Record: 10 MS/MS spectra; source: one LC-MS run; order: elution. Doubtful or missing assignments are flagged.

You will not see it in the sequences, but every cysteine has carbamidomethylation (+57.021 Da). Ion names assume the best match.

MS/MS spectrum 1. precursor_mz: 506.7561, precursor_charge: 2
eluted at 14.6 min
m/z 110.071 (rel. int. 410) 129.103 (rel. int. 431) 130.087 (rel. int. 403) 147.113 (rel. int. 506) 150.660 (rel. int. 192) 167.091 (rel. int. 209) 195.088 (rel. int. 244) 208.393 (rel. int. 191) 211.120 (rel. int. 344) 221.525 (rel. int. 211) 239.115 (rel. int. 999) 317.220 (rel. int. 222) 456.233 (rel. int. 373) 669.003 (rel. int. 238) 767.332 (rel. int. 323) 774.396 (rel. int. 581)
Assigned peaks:
y1+ +K	147.11
y3+ +AV	317.22
y7+	774.40
y8++ +H	456.23
b2+ +TH	239.12
b7+	767.33
y1-H2O+	129.10
y1-NH3+	130.09
a2+	211.12
imm(H)	110.07
Possible identities:
  THNVDEAVK (probable)
Modifications: none
Monoisotopic mass: 1011.4985 Da
Bond coverage: 5 of 8

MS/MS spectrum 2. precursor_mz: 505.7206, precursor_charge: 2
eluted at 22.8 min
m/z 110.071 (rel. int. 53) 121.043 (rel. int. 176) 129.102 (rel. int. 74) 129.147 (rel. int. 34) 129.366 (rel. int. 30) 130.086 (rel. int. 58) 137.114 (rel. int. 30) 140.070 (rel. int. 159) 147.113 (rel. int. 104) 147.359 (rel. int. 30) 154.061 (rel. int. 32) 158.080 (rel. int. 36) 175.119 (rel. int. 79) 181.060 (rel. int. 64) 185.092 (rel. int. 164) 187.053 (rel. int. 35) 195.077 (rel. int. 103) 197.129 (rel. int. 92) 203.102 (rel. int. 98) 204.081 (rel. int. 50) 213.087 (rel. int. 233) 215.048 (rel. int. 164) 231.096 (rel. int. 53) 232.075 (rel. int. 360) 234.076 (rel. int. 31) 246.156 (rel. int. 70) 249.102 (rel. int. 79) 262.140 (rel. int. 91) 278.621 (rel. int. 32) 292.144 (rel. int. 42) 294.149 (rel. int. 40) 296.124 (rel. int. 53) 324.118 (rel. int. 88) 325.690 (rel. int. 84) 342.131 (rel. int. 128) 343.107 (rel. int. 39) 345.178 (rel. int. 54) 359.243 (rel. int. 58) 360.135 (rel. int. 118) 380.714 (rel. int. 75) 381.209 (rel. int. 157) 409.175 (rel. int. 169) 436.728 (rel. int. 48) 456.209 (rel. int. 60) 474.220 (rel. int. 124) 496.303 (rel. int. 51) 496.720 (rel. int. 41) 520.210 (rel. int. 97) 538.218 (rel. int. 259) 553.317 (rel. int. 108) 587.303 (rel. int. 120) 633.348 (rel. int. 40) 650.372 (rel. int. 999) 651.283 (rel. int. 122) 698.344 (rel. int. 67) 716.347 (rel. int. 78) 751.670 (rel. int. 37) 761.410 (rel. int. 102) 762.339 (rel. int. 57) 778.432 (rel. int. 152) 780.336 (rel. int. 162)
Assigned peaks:
y1+ +K	147.11
y2+ +D	262.14
y3+ +M[+15.9949]	409.18
y4+ +E	538.22
y6+ +EL	780.34
b2+ +ET	231.10
b3+ +E	360.14
y1-H2O+	129.10
y1-NH3+	130.09
y3-CH4SO+	345.18
y4-CH4SO+	474.22
y4-H2O+	520.21
y5-CH4SO+	587.30
y6-CH4SO+	716.35
y6-H2O+	762.34
b2-H2O+	213.09
b3-H2O+	342.13
a2+	203.10
precursor-H2O++	496.72
Possible identities:
  ETELEM[+15.9949]DK (probable)
Modifications: oxidation on M6
Monoisotopic mass: 1009.4274 Da
Bond coverage: 6 of 7

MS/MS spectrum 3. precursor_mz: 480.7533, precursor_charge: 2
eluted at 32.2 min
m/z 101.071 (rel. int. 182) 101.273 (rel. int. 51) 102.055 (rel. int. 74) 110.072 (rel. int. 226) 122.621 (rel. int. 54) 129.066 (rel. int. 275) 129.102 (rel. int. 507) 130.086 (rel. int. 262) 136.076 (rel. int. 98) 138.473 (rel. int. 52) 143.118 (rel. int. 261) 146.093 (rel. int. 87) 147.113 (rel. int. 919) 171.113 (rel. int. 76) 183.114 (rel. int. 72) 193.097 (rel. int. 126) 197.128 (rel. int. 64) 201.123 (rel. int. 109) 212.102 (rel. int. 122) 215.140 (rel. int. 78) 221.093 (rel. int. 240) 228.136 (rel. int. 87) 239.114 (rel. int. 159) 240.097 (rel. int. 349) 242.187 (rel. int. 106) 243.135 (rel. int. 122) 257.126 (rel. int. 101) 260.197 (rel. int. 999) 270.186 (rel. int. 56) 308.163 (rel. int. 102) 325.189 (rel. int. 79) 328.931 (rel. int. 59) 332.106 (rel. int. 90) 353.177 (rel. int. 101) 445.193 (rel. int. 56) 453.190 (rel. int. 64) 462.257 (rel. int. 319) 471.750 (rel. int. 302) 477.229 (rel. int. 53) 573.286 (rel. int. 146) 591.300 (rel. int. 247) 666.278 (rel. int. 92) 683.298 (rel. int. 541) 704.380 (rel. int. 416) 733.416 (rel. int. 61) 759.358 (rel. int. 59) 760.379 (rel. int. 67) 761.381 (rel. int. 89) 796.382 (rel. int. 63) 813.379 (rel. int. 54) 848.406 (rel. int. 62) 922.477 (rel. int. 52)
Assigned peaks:
y1+ +K	147.11
y2+ +I	260.20
y4+ +SD	462.26
y5+ +E	591.30
y6+ +L	704.38
b2+ +QQ	257.13
y1-H2O+	129.10
y1-NH3+	130.09
y2-H2O+	242.19
y5-H2O+	573.29
b2-H2O+	239.11
b2-NH3+	240.10
b3-NH3+	353.18
b6-H2O+	683.30
b7-H2O+	796.38
a1+	101.07
precursor-H2O++	471.75
internal-LE-CO	215.14
internal-LE	243.14
internal-ESD	332.11
internal-LESD	445.19
imm(E)	102.06
Possible identities:
  QQLESDIK (probable)
Modifications: none
Monoisotopic mass: 959.4924 Da
Bond coverage: 5 of 7

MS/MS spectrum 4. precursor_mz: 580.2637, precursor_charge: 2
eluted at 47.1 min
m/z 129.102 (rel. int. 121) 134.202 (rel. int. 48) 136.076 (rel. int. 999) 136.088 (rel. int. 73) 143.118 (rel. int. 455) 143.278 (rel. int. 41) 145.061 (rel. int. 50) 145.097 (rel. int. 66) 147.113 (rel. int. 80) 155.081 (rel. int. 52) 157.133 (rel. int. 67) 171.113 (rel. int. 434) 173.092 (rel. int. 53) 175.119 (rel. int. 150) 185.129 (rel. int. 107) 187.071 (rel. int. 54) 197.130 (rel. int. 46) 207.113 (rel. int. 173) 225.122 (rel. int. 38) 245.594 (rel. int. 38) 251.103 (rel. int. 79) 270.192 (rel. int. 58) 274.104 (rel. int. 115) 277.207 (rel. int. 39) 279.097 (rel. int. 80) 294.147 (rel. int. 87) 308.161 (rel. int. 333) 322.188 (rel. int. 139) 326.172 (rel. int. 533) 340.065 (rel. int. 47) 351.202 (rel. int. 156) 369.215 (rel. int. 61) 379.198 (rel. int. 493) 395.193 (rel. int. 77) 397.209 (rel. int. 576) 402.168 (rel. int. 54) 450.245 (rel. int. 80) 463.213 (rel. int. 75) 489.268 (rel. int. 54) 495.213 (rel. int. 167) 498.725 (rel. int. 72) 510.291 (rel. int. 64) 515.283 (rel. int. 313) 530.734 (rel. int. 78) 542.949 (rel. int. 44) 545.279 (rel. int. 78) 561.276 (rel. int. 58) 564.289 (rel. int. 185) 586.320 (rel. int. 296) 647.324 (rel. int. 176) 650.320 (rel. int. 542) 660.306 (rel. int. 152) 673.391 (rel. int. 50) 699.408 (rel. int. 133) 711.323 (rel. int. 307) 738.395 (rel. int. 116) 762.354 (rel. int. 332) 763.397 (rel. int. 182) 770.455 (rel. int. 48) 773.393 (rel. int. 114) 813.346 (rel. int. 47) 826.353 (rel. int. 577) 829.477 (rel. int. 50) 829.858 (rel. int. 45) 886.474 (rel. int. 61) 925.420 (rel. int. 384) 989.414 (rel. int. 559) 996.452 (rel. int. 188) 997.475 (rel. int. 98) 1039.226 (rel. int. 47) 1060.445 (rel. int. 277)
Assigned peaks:
y1+ +R	175.12
y2+ +F	322.19
y3+ +Q	450.25
y4+ +N	564.29
y5+ +M[+15.9949]	711.32
y6+ +D	826.35
y7+ +Y	989.41
y7++	495.21
y8+ +A	1060.45
y8++	530.73
b2+ +VA	171.11
y5-CH4SO+	647.32
y6-CH4SO+	762.35
y7-CH4SO+	925.42
y7-CH4SO++	463.21
y8-CH4SO+	996.45
a2+	143.12
imm(Y)	136.08
Possible identities:
  VAYDM[+15.9949]NQFR (secure)
Modifications: oxidation on M5
Monoisotopic mass: 1158.5128 Da
Bond coverage: 8 of 8

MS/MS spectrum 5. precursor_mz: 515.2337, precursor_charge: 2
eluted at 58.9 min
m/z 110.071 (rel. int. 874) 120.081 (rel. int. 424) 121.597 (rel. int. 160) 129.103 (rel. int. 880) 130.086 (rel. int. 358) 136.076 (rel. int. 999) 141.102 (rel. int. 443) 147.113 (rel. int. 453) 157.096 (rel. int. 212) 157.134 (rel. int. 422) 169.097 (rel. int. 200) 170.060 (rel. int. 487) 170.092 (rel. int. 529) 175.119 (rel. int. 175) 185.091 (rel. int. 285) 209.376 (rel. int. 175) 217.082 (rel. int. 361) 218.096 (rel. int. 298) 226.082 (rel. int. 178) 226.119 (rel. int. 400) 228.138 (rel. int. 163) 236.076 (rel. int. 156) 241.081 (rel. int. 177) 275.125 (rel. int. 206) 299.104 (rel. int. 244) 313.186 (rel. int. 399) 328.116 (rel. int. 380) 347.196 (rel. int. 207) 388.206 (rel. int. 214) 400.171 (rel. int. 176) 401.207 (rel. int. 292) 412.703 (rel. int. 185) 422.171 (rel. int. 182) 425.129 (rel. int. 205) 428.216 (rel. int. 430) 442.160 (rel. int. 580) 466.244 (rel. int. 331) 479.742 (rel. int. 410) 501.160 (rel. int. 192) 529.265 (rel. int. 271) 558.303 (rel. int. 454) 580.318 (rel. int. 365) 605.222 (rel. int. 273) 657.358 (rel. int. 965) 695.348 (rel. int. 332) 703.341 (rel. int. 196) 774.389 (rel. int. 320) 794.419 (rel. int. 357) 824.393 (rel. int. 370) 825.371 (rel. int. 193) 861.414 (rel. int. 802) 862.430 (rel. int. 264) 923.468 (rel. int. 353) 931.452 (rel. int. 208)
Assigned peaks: no ion series assigned
Possible identities: no peptide assigned

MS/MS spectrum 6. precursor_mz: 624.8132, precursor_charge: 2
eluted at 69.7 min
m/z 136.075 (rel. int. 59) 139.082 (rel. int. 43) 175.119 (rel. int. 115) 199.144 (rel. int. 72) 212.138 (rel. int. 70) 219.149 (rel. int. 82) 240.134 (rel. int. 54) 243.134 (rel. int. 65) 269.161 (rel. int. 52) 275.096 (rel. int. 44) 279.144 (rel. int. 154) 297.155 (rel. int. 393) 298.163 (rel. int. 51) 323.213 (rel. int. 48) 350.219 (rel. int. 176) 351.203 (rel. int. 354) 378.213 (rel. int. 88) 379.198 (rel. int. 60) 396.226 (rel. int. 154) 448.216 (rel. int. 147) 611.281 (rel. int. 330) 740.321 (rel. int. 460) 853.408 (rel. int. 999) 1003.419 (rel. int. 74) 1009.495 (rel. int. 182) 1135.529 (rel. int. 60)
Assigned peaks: no ion series assigned
Possible identities: unassigned

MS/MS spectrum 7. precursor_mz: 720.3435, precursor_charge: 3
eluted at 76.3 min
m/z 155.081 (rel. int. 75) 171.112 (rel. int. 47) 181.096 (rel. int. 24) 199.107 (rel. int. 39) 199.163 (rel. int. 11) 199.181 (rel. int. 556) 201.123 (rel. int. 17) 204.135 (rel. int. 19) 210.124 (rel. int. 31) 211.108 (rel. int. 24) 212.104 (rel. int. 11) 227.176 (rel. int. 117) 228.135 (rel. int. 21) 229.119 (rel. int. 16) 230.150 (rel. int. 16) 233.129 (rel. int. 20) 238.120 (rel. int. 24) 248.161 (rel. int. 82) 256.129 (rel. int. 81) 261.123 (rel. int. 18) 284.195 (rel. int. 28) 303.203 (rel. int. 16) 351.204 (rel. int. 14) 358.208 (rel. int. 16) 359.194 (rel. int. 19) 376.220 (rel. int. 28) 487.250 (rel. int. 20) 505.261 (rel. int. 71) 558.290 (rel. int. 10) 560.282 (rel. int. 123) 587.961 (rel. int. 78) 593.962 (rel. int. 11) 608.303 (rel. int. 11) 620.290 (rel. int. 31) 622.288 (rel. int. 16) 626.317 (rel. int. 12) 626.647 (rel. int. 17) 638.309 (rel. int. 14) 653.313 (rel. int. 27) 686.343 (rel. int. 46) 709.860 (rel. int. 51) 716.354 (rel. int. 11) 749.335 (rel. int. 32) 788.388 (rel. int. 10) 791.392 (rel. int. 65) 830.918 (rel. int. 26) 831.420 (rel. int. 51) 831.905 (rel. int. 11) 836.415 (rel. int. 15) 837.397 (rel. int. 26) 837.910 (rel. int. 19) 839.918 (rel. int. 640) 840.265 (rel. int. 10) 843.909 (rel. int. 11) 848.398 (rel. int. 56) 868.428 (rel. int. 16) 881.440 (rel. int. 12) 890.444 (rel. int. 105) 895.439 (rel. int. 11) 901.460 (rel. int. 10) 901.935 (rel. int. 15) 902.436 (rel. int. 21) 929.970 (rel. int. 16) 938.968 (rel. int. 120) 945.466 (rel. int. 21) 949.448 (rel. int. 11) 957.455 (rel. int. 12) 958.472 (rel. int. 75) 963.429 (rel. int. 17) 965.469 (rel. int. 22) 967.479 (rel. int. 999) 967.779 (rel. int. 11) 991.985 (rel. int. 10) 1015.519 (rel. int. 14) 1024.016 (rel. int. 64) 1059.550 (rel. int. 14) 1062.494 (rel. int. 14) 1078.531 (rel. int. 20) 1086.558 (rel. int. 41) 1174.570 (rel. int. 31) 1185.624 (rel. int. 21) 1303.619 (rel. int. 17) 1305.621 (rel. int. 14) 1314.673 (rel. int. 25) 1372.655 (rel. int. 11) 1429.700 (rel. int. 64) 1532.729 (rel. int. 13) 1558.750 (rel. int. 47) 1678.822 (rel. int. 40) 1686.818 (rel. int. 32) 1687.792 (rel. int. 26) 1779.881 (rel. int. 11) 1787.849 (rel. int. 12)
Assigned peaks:
y2+ +GK	204.14
y3+ +V	303.20
y6+ +GM[+15.9949]D	622.29
y8+ +TI	836.42
y9+ +E	965.47
y10+ +I	1078.53
y11++ +H	608.30
y15++	837.40
y16++ +E	901.94
b2+ +LD	229.12
y6-CH4SO+	558.29
y9-CH4SO+	901.46
y17-NH3++	957.46
b2-H2O+	211.11
b11-H2O+	1305.62
b11-H2O++	653.31
a2+	201.12
y16++ M+1	902.44
Possible identities:
  LDQETEDLHIETIGM[+15.9949]DVGK (probable)
Modifications: oxidation on M15
Monoisotopic mass: 2158.0100 Da
Bond coverage: 10 of 18
Another precursor seems to contribute: LIGPTPYLSRVDVEDEQTK, 3+, precursor 720.71. Ions: b2+ 227.18, y2+ 248.16, b3+ 284.20, y3+ 376.22, y4+ 505.26, y5+ 620.29, y6+ 749.34, y7+ 848.40, y8+ 963.43, y9+ 1062.49, y14+ 1678.82, y15+ 1779.88

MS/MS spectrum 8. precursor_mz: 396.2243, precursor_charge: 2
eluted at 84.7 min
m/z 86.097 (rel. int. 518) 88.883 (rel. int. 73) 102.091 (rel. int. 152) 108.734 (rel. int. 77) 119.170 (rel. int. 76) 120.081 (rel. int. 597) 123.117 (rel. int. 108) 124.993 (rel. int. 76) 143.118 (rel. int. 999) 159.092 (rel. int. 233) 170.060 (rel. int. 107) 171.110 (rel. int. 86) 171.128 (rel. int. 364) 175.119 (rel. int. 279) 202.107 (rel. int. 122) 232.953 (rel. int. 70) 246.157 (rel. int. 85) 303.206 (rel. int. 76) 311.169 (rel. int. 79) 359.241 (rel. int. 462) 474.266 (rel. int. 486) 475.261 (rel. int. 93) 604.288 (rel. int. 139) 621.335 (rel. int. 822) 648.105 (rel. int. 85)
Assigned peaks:
y1+ +R	175.12
y2+ +A	246.16
y3+ +L	359.24
y4+ +D	474.27
y5+ +F	621.34
y5++	311.17
b2+ +GL	171.11
a2+	143.12
imm(L/I)	86.10
imm(F)	120.08
Possible identities:
  GLFDLAR (probable)
Modifications: none
Monoisotopic mass: 790.4337 Da
Bond coverage: 5 of 6

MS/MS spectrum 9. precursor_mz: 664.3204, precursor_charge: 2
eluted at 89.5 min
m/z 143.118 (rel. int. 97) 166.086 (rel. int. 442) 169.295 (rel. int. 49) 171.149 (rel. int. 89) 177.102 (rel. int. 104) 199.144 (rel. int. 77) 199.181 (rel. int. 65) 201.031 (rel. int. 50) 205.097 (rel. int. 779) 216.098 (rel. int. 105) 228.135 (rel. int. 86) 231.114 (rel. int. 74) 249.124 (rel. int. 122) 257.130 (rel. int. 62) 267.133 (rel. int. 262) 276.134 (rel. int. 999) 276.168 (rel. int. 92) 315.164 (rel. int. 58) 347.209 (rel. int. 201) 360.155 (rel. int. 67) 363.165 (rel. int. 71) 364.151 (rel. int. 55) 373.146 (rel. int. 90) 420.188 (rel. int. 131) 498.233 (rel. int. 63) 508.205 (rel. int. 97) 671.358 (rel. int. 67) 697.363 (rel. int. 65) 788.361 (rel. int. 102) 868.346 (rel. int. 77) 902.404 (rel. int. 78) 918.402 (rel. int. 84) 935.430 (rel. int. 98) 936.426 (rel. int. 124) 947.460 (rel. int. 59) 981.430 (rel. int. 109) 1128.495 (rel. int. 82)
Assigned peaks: no ion series assigned
Possible identities: unidentified

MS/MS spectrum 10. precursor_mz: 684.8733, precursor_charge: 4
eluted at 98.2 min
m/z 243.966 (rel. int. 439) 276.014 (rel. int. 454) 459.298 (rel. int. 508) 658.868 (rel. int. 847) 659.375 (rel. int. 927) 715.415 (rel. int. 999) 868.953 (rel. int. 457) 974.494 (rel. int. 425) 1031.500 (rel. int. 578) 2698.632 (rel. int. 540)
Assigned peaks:
y4+	459.30
y9+	974.49
y10+ +G	1031.50
b13++	658.87
b14++ +L	715.42
b13++ M+1	659.38
Possible identities:
  DSGKPALVHQLGLLLYGNDGQTVNVK (uncertain)

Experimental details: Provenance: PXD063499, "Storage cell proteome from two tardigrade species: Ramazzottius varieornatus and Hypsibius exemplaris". The study's record names Ramazzottius varieornatus and Hypsibius exemplaris. Sample conditions: material: storage cells; treatment: starved 48 h. Protein digestion was performed with trypsin. Instrument: Orbitrap Exploris 480 (fragmentation by HCD).